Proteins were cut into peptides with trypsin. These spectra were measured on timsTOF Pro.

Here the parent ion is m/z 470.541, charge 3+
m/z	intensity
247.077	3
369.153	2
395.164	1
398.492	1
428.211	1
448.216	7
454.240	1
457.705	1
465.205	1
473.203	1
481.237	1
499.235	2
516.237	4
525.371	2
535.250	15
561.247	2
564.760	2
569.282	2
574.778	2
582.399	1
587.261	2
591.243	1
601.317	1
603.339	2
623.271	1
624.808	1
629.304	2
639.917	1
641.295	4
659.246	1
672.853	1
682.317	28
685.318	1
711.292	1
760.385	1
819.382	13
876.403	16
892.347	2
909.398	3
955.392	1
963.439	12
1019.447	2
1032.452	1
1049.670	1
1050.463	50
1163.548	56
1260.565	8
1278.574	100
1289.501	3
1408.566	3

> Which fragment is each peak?
- y4, 448.216
- y5 +S, 535.250
- y6 +F, 682.317
- y7 +H, 819.382
- y8 +G, 876.403
- y9 +S, 963.439
- y10 +S, 1050.463
- y11 +L, 1163.548
- y12 +D, 1278.574
- b2 +MD, 247.077
- b6, 591.243
- y10-H2O, 1032.452
- y12-H2O, 1260.565
- internal SSGH, 369.153

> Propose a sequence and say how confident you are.
MDLSSGHFSASDR - 99%

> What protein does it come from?
Prolyl endopeptidase (L914_16765, W2MJU4), residues 705 to 717 (not unique: other genes encoding it, 4).

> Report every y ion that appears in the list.
y4, y5, y6, y7, y8, y9, y10, y11 and y12.

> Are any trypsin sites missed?
No.